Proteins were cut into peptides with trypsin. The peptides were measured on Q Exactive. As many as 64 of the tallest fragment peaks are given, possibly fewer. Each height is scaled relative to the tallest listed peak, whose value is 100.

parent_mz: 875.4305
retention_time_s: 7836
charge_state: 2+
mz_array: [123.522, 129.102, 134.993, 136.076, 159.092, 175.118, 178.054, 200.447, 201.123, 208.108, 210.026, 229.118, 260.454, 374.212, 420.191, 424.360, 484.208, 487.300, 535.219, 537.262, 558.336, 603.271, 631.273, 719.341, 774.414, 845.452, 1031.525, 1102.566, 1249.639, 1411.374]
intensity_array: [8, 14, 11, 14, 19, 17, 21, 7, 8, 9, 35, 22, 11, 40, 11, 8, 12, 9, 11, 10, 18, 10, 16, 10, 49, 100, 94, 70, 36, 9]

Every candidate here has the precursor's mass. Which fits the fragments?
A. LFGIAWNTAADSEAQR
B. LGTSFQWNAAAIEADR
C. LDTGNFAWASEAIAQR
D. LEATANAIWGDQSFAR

It is C, LDTGNFAWASEAIAQR.

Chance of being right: 99%
Fragment matches: 175.118: y1, 374.212: y3, 487.300: y4, 558.336: y5, 774.414: y7, 845.452: y8, 1031.525: y9, 1102.566: y10, 1249.639: y11, 229.118: b2, 719.341: b7, 484.208: b5-17, 631.273: b6-17, 201.123: a2, 420.191: internal TGNF, 159.092: immonium W